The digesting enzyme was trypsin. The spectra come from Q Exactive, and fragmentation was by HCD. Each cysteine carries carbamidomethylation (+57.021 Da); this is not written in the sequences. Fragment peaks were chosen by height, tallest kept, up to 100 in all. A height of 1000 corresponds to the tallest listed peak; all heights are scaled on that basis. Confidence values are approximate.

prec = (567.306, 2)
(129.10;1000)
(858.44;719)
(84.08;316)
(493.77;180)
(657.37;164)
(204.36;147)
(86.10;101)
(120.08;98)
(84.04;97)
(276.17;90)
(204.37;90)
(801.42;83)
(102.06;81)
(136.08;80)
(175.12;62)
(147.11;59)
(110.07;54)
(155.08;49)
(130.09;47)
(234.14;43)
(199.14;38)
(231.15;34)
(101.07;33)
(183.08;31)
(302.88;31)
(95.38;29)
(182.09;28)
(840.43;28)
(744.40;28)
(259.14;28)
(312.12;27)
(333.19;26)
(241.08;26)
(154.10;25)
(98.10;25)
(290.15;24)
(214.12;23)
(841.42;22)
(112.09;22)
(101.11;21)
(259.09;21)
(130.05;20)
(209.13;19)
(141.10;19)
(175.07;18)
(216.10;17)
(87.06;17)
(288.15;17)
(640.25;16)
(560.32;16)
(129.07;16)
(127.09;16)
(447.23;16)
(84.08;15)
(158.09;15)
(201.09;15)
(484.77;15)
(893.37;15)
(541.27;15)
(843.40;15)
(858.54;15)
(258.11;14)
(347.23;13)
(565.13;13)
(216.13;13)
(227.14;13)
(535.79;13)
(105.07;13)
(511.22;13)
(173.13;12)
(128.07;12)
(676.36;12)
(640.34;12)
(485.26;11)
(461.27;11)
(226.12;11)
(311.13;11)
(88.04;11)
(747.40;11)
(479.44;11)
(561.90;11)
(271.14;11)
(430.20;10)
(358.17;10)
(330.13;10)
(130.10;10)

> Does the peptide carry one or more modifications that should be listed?
None.

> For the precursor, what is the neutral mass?
From (m/z − 1.00728) × 2 we get 1132.597 Da.

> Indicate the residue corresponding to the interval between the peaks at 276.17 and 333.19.
Taking the difference yields 57.02, in agreement with glycine (G), residue mass 57.02.

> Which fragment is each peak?
- y1 +R, 175.12
- y4 +NTG, 447.23
- y5 +L, 560.32
- y6 +P, 657.37
- y7 +S, 744.40
- y9 +GG, 858.44
- y10^2 +K, 493.77
- b2 +FK, 276.17
- b3 +G, 333.19
- b8, 801.42
- y1-NH3, 158.09
- y4-NH3, 430.20
- y6-NH3, 640.34
- y9-H2O, 840.43
- y9-NH3, 841.42
- y10-H2O^2, 484.77
- y10-NH3^2, 485.26
- b2-NH3, 259.14
- imm. K-NH3, 84.08
- imm. L/I, 86.10
- imm. N, 87.06
- imm. K, 101.11
- imm. R-NH3, 112.09
- imm. F, 120.08

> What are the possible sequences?
FKGGSPLNTGR (0.99)

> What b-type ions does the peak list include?
b2, b3 and b8.

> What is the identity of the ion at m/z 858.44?
m/z 858.44 = y9; the last 9 residues (GGSPLNTGR), charge 1+.

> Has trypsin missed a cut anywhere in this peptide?
Count: 1. Location: after K2.

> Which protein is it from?
Collagen alpha-3(VI) chain (Col6a3, E9PWQ3), residues 1505 to 1515.